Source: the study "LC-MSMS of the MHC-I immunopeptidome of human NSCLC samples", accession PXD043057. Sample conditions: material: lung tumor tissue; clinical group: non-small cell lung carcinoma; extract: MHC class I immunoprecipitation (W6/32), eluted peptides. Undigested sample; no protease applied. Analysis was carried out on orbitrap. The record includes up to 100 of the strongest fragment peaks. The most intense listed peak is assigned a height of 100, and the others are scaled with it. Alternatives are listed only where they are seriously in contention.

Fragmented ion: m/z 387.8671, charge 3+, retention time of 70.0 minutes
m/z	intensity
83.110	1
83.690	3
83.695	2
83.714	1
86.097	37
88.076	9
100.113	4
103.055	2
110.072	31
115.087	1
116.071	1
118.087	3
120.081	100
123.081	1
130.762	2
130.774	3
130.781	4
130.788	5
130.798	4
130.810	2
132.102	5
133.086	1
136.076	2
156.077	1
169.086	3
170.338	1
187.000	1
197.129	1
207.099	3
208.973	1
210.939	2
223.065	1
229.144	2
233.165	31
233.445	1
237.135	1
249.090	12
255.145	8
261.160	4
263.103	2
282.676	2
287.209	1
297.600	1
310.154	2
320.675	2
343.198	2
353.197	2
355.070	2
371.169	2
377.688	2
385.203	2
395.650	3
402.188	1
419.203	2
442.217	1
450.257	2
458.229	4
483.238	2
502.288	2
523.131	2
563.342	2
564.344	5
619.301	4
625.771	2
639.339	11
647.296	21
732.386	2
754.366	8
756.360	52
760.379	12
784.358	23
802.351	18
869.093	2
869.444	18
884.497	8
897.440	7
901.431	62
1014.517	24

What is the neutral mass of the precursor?
Neutral mass = 3 × (m/z − 1.00728) = 1160.579 Da.

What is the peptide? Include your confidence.
FLFDRPMHV
Assignment confidence: secure
Runners-up: nothing close

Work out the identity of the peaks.
- y1 +V, 118.09
- y2 +H, 255.15
- y4 +PM, 483.24
- y5 +R, 639.34
- y6 +D, 754.37
- y6^2, 377.69
- y7 +F, 901.43
- y8 +L, 1014.52
- b2 +FL, 261.16
- y2-H2O, 237.14
- y7-H2O^2, 442.22
- a2, 233.17
- internal FD, 263.10
- internal RPM, 385.20
- internal FDR, 419.20
- L/I immonium, 86.10
- H immonium, 110.07
- F immonium, 120.08

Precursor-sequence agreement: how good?
The error is -0.5 ppm relative to the theoretical m/z of 387.8673.

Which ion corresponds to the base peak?
At m/z 120.081: F immonium, corresponding to the immonium ion of phenylalanine.

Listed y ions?
y1, y2, y4, y5, y6, y7 and y8.